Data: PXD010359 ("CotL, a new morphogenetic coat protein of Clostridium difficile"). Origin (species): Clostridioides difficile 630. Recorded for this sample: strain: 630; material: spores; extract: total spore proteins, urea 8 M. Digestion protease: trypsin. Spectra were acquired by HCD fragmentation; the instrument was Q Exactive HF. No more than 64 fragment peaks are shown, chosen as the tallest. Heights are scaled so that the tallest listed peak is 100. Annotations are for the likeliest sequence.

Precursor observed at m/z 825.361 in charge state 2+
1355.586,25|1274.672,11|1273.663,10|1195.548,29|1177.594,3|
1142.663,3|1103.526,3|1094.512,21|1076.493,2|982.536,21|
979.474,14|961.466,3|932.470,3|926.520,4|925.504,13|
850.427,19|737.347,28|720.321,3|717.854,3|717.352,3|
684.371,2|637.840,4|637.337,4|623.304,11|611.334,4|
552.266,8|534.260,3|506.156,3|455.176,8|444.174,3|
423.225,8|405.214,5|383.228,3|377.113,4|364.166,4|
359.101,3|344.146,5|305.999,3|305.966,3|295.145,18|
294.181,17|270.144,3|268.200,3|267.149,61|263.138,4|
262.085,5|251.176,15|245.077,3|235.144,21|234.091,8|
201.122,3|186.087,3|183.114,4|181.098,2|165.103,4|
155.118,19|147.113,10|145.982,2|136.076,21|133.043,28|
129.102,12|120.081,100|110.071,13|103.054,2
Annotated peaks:
y1 +K	147.113
y2 +F	294.181
y3 +E	423.225
y4 +E	552.266
y5 +A	623.304
y6 +N	737.347
y7 +I	850.427
y8 +E	979.474
y9 +D	1094.512
y10 +T	1195.548
y11 +C[Carbamidomethyl]	1355.586
b2 +FF	295.145
b3 +C[Carbamidomethyl]	455.176
y1-18	129.102
y3-18	405.214
y4-18	534.260
y6-17	720.321
y8-18	961.466
y9-18	1076.493
a2	267.149
NA internal	186.087
C[Carbamidomethyl]T-28 internal	234.091
DE internal	245.077
C[Carbamidomethyl]T internal	262.085
C[Carbamidomethyl]TD-18 internal	359.101
C[Carbamidomethyl]TD internal	377.113
NAEE internal	444.174
C[Carbamidomethyl]TDE internal	506.156
immonium F	120.081
immonium C(cam)	133.043
Top hit: FFC[Carbamidomethyl]TDEINAEEFK, very strong, 99%
Molecular formula: C74H104N16O25S
Calculated mass: 1648.7079 Da
Share of listed intensity explained: 68%
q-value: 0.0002
Neutral mass: 1648.707 Da
Order not fixed by the main ion series: none